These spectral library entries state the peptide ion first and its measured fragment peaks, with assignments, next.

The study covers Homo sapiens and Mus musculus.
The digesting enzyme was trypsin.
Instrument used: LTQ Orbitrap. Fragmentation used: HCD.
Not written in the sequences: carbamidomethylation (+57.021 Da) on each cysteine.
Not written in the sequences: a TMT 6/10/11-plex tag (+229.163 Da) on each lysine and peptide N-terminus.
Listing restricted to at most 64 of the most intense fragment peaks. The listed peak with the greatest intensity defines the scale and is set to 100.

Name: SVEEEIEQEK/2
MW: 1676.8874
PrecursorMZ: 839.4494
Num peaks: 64
171.076 3
173.149 5
175.118 9
176.159 6
178.347 16
186.112 4
186.153 6
188.159 9
214.107 3
217.081 3
227.066 19
230.170 100 tag ion
245.076 8
248.180 4
258.108 5 internal EQ
259.092 3 internal EE
272.106 5
286.103 4
288.118 13
289.207 10 a1
290.080 5
298.103 3
313.243 3
316.113 49
317.202 32 b1
322.187 22
376.275 31 y1
377.238 5
387.150 22 internal EQE
388.275 14 a2
416.270 15 b2
473.327 11
477.323 10
505.318 10 y2
506.300 4
517.318 9 a3
542.349 7
545.312 21 b3
578.370 16
616.349 5 y3-NH3
633.376 14 y3
646.359 11 a4
674.354 27 b4
691.453 8
739.379 4
744.407 4 y4-H2O
762.417 13 y4
775.401 18 a5
803.396 45 b5
875.500 9 y5
888.486 7 a6
916.480 15 b6
1004.541 5 y6
1017.525 4 a7
1045.523 15 b7
1062.549 4
1133.586 5 y7
1173.581 8 b8
1192.622 4
1262.627 5 y8
1302.621 5 b9
1519.764 5
1520.760 8
1522.773 5
Chance of being right: 99%

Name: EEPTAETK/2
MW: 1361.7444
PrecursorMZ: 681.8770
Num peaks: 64
110.071 9
115.086 5
156.076 6
173.149 7
175.118 4
178.347 25
178.353 8
185.103 13
186.153 6
188.159 10
201.123 5
211.118 9
228.145 7
230.170 100 tag ion
239.113 8
248.180 8
294.155 9
296.135 4
312.166 9
322.150 34
331.218 16 a1
340.161 30
345.196 4
357.188 5
359.212 30 b1
376.275 35 y1
393.223 5
421.219 28
428.261 8
439.229 14
456.256 5
460.260 22 a2
477.323 14 y2
488.255 29 b2
527.329 5
555.324 5
585.309 4 b3
592.349 9
606.366 8 y3
656.371 8
672.869 9 p-H2O++
677.402 8 y4
679.381 22
684.366 14
686.354 8 b4
729.397 4 a5
757.390 5 b5
790.411 5
808.423 16
858.434 6 a6
875.502 24 y6
886.432 12 b6
907.492 18
959.477 14
987.473 11 b7
1005.482 29
1006.560 5
1133.582 7
1187.598 6
1188.595 9
1190.602 11
1204.618 10
1205.616 24
1207.625 29
Chance of being right: 99%

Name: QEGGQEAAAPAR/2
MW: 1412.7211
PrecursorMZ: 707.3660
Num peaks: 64
112.087 8 imm R-NH3
141.102 18 internal AP-CO
158.092 17 y1-NH3
169.097 35 internal AP
173.149 10
175.119 98 y1
176.159 11
178.351 13
186.087 10 internal GQ
186.123 19
186.153 8
188.159 15
229.129 25 y2-NH3
230.170 100 tag ion
241.082 9
243.109 12 internal GGQ
247.197 14
258.108 9 internal QE
283.176 13
298.103 8
309.674 10
326.182 97 y3-NH3
330.234 45 a1
343.209 46 y3
354.140 9
358.229 60 b1
365.190 11
372.151 14 internal EGGQ
397.219 18 y4-NH3
414.246 24 y4
429.711 31
459.277 21 a2
483.183 12
485.283 16 y5
487.272 42 b2
544.293 24 b3
554.220 9
556.320 60 y6
601.315 32 b4
618.341 13
685.362 13 y7
698.854 10 p-NH3++
701.378 19 a5
729.373 64 b5
830.420 22 a6
841.388 8 b6-NH3
858.415 87 b6
870.442 13 y9
901.456 12 a7
927.463 73 y10
929.452 81 b7
972.494 14 a8
1000.489 68 b8
1038.494 10 y11-H2O
1056.505 49 y11
1071.526 35 b9
1167.536 11
1184.564 20
1238.575 24
1241.583 15
1255.600 89
1256.599 99
1258.609 38
1259.607 58
Chance of being right: 99%

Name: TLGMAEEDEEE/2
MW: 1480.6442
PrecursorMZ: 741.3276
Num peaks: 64
110.071 5
147.692 5
147.697 7
147.702 4
148.060 24 y1
173.092 6 internal AE-CO
173.149 5
175.119 5
176.159 5
178.347 12
181.060 6
185.055 6
186.153 4
188.159 5
195.076 9
199.071 7
201.087 12 internal AE
209.055 3
213.087 11
217.082 16 internal ED-CO
227.066 14 internal ED-H2O
230.170 55 tag ion
231.097 6
241.081 66
245.076 25 internal ED
248.180 6
259.092 46 y2-H2O
287.191 6
296.087 4
303.223 11 a1
310.103 5
313.207 3
317.202 4
331.218 35 b1
338.098 7
345.197 3
352.113 4
356.108 15 internal EED-H2O
374.119 5 internal EED
376.275 8
400.275 4
403.244 4
403.496 5
416.307 8 a2
444.302 24 b2
473.328 5 a3
501.323 82 b3
529.319 5
530.350 4
584.310 12
584.645 13
584.978 6
604.369 35 a4
632.363 100 b4
633.350 4
675.405 17 a5
703.400 64 b5
804.448 16 a6
832.443 54 b6
933.489 6 a7
961.484 11 b7
1058.501 5 b8-H2O
1076.511 34 b8
1177.555 3
Chance of being right: 99%

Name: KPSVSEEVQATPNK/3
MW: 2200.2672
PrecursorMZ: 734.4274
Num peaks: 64
110.071 16
120.081 5
173.149 5
175.118 15
176.159 6
178.347 25
178.353 6
186.152 5
188.159 8
217.081 5 internal SE
230.170 100 tag ion
246.155 5
253.093 5
272.135 8
273.211 6
280.220 7
289.161 25
294.217 7 b1++
301.207 9
372.262 6
376.275 33 y1
386.259 8 b3++
421.796 17
430.301 6
433.309 4
435.793 9 b4++
465.312 4
479.309 13 b5++
490.318 18 y2
522.314 6
529.319 7
529.833 20
543.831 28 b6++
559.432 9 a1
587.370 60 y3
587.427 33 b1
594.354 19
594.855 21
608.352 51 b7++
642.365 8
643.368 9
644.389 6
648.285 5
657.886 8 b8++
658.387 10 b8++ iso1
659.319 6
666.900 6
688.417 14 y4
692.371 5
701.365 11
718.346 9
722.417 5
759.454 10 y5
767.329 6
768.332 6
870.491 5 y6-NH3
870.578 5 b4
876.394 9
940.379 7
955.510 6
1086.652 7 b6
1180.534 4
1187.699 5 a7
1215.695 12 b7
Chance of being right: 99%